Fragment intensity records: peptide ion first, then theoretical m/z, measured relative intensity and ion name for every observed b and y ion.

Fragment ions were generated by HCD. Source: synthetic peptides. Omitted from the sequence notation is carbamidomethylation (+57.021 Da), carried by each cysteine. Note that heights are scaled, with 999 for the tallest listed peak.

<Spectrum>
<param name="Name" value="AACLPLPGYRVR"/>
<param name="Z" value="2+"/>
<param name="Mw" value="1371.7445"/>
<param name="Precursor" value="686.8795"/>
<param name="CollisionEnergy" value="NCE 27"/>
<mz_array>143.081 175.119 303.112 374.217 416.196 479.285 513.249 535.827 615.842 626.333 747.426 957.563 1099.572 1198.640</mz_array>
<intensity_array>30 350 999 140 190 500 120 170 200 150 390 929 60 150</intensity_array>
<assignment>"b2" "y1" "b3" "y6 2+" "b4" "y8 2+" "b5" "y9 2+" "y10 2+" "b6" "y6" "y8" "b10" "b11"</assignment>
</Spectrum>

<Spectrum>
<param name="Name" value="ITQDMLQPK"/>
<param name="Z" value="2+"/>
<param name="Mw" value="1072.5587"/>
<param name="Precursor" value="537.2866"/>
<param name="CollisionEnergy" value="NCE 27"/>
<mz_array>147.113 215.139 243.158 244.166 308.678 343.198 372.224 430.221 458.225 480.745 485.308 589.265 616.349 702.349 731.376 830.408 859.434 960.482</mz_array>
<intensity_array>140 609 50 689 20 30 200 320 70 480 190 80 220 40 779 50 999 569</intensity_array>
<assignment>"y1" "b2" "y4 2+" "y2" "y5 2+" "b3" "y3" "y7 2+" "b4" "y8 2+" "y4" "b5" "y5" "b6" "y6" "b7" "y7" "y8"</assignment>
</Spectrum>

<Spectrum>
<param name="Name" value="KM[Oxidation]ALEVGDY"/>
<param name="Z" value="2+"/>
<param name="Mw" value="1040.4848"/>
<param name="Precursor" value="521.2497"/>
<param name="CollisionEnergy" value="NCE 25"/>
<mz_array>182.081 276.138 295.154 297.108 344.689 347.175 354.130 373.199 430.713 453.198 460.259 582.241 589.301 688.370 695.325 745.391 860.418</mz_array>
<intensity_array>999 30 20 330 40 30 170 40 80 150 110 30 390 420 10 240 759</intensity_array>
<assignment>"y1" "b2" "b5 2+" "y2" "b6 2+" "b3" "y3" "b7 2+" "b8 2+" "y4" "b4" "y5" "b5" "b6" "y6" "b7" "b8"</assignment>
</Spectrum>

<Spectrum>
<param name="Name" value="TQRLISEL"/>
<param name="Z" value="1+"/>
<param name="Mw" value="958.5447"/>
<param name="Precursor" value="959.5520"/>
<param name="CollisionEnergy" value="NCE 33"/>
<mz_array>230.114 348.177 386.215 499.299 612.383 699.415 730.446 828.457 858.504</mz_array>
<intensity_array>541 55 874 264 264 153 236 999 166</intensity_array>
<assignment>"b2" "y3" "b3" "b4" "b5" "b6" "y6" "b7" "y7"</assignment>
</Spectrum>

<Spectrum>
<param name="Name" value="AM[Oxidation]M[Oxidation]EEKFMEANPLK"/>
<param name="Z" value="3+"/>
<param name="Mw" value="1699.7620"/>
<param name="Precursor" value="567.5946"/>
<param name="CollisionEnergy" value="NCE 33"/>
<mz_array>147.113 219.080 260.197 357.250 366.115 401.710 450.186 471.293 475.244 495.158 539.292 542.330 580.227 603.813 624.200 668.334 671.372 672.767 741.852 752.295 802.413 815.370 899.364 949.481 1077.576 1206.619</mz_array>
<intensity_array>849 500 160 989 140 70 50 200 40 140 180 569 120 140 200 200 999 50 769 50 829 120 150 480 90 60</intensity_array>
<assignment>"y1" "b2" "y2" "y3" "b3" "y7 2+" "b7 2+" "y4" "y8 2+" "b4" "y9 2+" "y5" "b9 2+" "y10 2+" "b5" "y11 2+" "y6" "b11 2+" "y12 2+" "b6" "y7" "y13 2+" "b7" "y8" "y9" "y10"</assignment>
</Spectrum>

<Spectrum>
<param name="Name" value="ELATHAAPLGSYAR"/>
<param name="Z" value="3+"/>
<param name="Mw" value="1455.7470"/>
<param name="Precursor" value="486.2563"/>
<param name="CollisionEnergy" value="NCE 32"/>
<mz_array>175.119 205.113 243.134 246.156 248.629 382.208 396.206 409.219 496.251 521.775 553.273 572.299 606.306 607.817 623.315 664.359 666.357 694.352 763.410 791.405 834.447 905.484</mz_array>
<intensity_array>140 10 40 70 20 110 20 120 160 50 999 10 100 30 40 20 250 140 250 30 60 70</intensity_array>
<assignment>"y1" "y3 2+" "b2" "y2" "y4 2+" "y7 2+" "b8 2+" "y3" "y4" "y10 2+" "y5" "y11 2+" "b12 2+" "y12 2+" "b6" "y13 2+" "y6" "b7" "y7" "b8" "y8" "y9"</assignment>
</Spectrum>

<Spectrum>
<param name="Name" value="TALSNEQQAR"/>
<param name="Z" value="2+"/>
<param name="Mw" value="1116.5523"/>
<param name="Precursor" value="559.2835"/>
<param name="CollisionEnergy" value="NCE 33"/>
<mz_array>173.092 175.119 246.156 286.176 374.215 473.241 502.273 631.316 745.359 832.391 945.475</mz_array>
<intensity_array>470 100 60 50 70 40 180 180 370 999 480</intensity_array>
<assignment>"b2" "y1" "y2" "b3" "y3" "y8 2+" "y4" "y5" "y6" "y7" "y8"</assignment>
</Spectrum>

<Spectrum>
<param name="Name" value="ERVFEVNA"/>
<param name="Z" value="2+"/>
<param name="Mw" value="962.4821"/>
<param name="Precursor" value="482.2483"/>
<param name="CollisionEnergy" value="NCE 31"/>
<mz_array>204.098 286.151 303.166 331.169 385.219 532.288 661.330 760.399 874.442</mz_array>
<intensity_array>140 40 10 30 40 140 999 290 70</intensity_array>
<assignment>"y2" "b2" "y3" "b5 2+" "b3" "b4" "b5" "b6" "b7"</assignment>
</Spectrum>

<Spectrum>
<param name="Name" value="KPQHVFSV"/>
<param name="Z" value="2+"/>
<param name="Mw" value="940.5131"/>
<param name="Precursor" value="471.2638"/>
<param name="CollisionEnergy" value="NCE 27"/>
<mz_array>118.086 205.118 246.140 295.674 352.187 369.208 412.724 491.272 590.341 737.409 813.425 824.441</mz_array>
<intensity_array>240 899 60 320 150 529 709 460 999 739 230 200</intensity_array>
<assignment>"y1" "y2" "b4 2+" "b5 2+" "y3" "b6 2+" "b7 2+" "b4" "b5" "b6" "y7" "b7"</assignment>
</Spectrum>

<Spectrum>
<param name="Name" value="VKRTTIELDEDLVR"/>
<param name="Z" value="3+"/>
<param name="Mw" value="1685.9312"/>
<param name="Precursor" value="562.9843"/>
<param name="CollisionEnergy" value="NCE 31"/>
<mz_array>175.119 228.171 274.187 293.687 350.229 373.688 384.272 387.271 414.751 430.230 471.293 485.319 502.298 528.806 586.367 593.327 631.341 650.841 699.451 707.383 730.391 746.368 756.917 794.439 828.494 859.452 941.578 988.495 1056.605 1101.579</mz_array>
<intensity_array>210 10 110 20 140 20 30 270 360 60 220 10 400 220 110 50 509 60 190 20 120 999 20 110 400 430 40 210 40 10</intensity_array>
<assignment>"y1" "b2" "y2" "b5 2+" "b6 2+" "y6 2+" "b3" "y3" "b7 2+" "y7 2+" "b8 2+" "b4" "y4" "b9 2+" "b5" "b10 2+" "y5" "b11 2+" "b6" "b12 2+" "y12 2+" "y6" "b13 2+" "y13 2+" "b7" "y7" "b8" "y8" "b9" "y9"</assignment>
</Spectrum>

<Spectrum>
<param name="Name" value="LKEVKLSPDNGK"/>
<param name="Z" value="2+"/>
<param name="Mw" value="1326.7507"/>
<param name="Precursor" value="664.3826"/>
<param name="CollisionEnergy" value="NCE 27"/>
<mz_array>147.113 204.134 242.186 318.177 371.229 433.204 470.297 530.257 543.793 598.392 607.841 617.289 711.476 730.373 798.508 858.468 957.536 1010.588 1086.579 1124.631</mz_array>
<intensity_array>180 450 629 669 500 110 490 539 500 390 849 969 480 999 390 739 669 400 929 150</intensity_array>
<assignment>"y1" "y2" "b2" "y3" "b3" "y4" "b4" "y5" "y10 2+" "b5" "y11 2+" "y6" "b6" "y7" "b7" "y8" "y9" "b9" "y10" "b10"</assignment>
</Spectrum>

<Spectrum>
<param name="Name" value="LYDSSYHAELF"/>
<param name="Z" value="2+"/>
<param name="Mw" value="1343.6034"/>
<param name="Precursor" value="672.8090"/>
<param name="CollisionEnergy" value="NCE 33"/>
<mz_array>166.086 277.155 279.170 392.182 433.688 479.214 533.727 566.246 616.309 729.309 779.372 866.368 937.405 1066.448 1068.463 1179.532 1231.527</mz_array>
<intensity_array>999 699 430 300 10 40 70 30 509 40 90 210 190 779 739 110 310</intensity_array>
<assignment>"y1" "b2" "y2" "b3" "b7 2+" "b4" "b9 2+" "b5" "y5" "b6" "y6" "b7" "b8" "b9" "y9" "b10" "y10"</assignment>
</Spectrum>